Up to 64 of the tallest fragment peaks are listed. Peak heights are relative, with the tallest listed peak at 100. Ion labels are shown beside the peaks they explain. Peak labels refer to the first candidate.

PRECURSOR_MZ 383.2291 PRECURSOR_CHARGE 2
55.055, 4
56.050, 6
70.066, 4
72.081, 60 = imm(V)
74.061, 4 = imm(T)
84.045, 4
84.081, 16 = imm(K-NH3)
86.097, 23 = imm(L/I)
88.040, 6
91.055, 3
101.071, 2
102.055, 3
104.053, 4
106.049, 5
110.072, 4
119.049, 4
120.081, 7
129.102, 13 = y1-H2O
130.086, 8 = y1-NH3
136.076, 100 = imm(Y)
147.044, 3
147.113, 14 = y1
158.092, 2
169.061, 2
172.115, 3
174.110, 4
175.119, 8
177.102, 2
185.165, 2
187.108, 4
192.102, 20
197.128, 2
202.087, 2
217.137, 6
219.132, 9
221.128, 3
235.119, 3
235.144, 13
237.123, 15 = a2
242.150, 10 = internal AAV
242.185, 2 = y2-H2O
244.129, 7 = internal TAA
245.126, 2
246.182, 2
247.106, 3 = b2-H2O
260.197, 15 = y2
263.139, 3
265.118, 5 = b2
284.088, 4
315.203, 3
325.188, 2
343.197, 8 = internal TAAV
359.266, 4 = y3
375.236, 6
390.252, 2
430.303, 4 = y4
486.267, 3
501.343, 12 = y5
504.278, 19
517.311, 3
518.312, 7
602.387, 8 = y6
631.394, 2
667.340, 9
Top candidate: YTAAVIK
Estimated confidence: 0.99
Modifications: none | Formula: C36H60N8O10 | Explained intensity: 61% | Bond coverage: 6 of 6 | Precursor neutral mass: 764.444 Da | Residues whose order the peaks leave open: none

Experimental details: The sample analysed here came from Segatella baroniae B14. Sample conditions: strain: B14; material: cells; medium: M2-B. Proteolysis: trypsin. The instrument was Q Exactive HF, and the fragmentation method was HCD.